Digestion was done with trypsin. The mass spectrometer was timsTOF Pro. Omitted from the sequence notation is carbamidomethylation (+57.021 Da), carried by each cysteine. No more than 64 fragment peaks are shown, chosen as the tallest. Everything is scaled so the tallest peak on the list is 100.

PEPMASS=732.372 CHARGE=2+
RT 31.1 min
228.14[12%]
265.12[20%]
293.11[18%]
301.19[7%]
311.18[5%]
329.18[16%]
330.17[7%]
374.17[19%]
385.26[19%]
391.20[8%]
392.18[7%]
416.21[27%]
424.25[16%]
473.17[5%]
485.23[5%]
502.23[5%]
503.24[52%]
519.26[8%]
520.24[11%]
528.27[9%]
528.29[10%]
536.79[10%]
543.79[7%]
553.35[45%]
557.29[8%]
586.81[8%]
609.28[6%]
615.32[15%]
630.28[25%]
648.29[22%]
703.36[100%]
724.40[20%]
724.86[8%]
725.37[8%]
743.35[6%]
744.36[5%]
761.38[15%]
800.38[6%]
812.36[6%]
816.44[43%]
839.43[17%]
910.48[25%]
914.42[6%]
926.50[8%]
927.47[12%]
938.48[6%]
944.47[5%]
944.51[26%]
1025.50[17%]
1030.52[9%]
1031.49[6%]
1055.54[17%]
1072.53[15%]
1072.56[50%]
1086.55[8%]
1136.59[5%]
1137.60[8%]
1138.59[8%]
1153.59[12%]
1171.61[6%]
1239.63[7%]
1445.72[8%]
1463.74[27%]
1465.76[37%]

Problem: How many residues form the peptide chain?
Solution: 13 residues in total.

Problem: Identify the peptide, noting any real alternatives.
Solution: EYVQQISLSPDGK, 99%

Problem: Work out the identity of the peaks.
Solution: int VQ (228.14), a2 (265.12), b2 (293.11), b3-H2O (374.17), int YVQ (391.20), b3 (392.18), y4 (416.21), y5-H2O (485.23), b4-H2O (502.23), y5 (503.24), int YVQQ (519.26), b4 (520.24), y10-NH3 2+ (528.27), y10 2+ (536.79), b5-H2O (630.28), b5 (648.29), y7 (703.36), b6-NH3 (744.36), b6 (761.38), y8 (816.44), y9-H2O (926.50), y9-NH3 (927.47), b8-NH3 (944.47), y9 (944.51), b9-H2O (1030.52), b9-NH3 (1031.49), y10-NH3 (1055.54), y10 (1072.56)

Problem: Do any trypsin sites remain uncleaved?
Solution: There are none.

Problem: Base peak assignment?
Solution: mz=703.36; ion=y7; description=the last 7 residues (SLSPDGK), charge 1+

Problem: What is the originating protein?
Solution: Acylamino-acid-releasing enzyme (CCNA_03355, A0A0H3CC42), residues 37 to 49.